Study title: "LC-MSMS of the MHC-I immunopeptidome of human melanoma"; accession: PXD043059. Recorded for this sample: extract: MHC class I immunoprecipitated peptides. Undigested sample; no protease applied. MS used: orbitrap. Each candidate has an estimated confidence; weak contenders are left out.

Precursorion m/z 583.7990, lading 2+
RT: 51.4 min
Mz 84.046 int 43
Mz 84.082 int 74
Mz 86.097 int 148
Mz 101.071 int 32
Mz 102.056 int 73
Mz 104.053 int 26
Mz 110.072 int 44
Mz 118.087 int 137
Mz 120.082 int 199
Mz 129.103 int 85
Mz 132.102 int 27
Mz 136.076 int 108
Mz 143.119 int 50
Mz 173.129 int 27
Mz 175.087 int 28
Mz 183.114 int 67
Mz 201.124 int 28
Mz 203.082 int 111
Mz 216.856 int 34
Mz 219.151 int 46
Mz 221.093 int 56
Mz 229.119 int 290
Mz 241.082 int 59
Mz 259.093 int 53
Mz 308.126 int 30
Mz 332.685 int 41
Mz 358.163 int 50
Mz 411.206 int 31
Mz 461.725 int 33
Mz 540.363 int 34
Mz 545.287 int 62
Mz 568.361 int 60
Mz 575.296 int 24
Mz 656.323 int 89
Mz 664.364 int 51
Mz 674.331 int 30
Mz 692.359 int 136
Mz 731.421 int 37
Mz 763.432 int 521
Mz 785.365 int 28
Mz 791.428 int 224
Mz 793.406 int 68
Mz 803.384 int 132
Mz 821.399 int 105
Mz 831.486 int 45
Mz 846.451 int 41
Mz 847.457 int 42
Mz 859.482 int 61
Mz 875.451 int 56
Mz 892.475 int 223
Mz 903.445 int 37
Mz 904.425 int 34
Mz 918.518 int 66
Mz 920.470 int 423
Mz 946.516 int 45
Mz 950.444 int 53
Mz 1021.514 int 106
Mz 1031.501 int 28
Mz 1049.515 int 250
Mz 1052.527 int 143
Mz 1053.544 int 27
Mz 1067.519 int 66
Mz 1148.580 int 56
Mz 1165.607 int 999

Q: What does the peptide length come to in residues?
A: Its length is 9 residues.

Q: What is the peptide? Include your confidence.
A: REKMFVEEV
Probability correct: 0.99
Close rivals: -

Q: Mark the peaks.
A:
a(6)	763.432
b(7)	920.470
y(2)-H2O	229.119
b(8)	1049.515
b(6)	791.428
a(7)	892.475
imm F	120.082
y(1)	118.087
b(5)	692.359
a(8)	1021.514
imm K-NH3	84.082
imm E	102.056
b(4)	545.287
a(5)	664.364
y(3)-H2O	358.163
imm E-H2O	84.046
b(7)-NH3	903.445
b(8)-H2O	1031.501
imm M	104.053

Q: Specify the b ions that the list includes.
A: b4, b5, b6, b7 and b8.

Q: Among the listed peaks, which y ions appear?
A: y1.